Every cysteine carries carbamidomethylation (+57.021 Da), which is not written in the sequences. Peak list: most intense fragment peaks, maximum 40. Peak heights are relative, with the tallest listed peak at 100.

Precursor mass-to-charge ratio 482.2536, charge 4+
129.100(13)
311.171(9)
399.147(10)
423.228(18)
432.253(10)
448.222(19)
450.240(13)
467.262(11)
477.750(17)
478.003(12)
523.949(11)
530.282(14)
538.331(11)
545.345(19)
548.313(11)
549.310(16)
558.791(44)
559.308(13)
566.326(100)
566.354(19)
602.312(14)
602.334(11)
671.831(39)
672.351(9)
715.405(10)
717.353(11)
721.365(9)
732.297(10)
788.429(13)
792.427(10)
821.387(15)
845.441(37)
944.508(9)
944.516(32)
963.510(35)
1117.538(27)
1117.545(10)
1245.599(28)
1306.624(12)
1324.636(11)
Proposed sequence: ENIKVPEGDVGNELREK
Certainty: confident
Modified residues: none; Chemical formula: C81H136N24O30; Monoisotopic mass: 1924.9854 Da; Precursor mass error: -0.1 ppm; Share of listed intensity explained: 61%; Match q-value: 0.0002; Order not fixed by the main ion series: E1-I3, N12-E13, R15-K17
Explained peaks: 423.228 -> y7++; 432.253 -> y3; 448.222 -> y12+++; 467.262 -> b4-H2O; 477.750 -> precursor-H2O++++; 478.003 -> precursor-NH3++++; 523.949 -> y14+++; 530.282 -> y9++; 545.345 -> y4; 558.791 -> y10++; 566.326 -> b5-H2O; 671.831 -> y12++; 721.365 -> y13++; 788.429 -> y6; 792.427 -> b7-H2O; 845.441 -> y7; 944.516 -> y8; 1245.599 -> y11; 1324.636 -> y12-H2O

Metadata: Sample species: Fasciola hepatica. Recorded for this sample: material: extracellular vesicles from excretory-secretory products; time: adult stage, 5 h culture; extract: gravity flow dialysis isolation. Protease used: trypsin.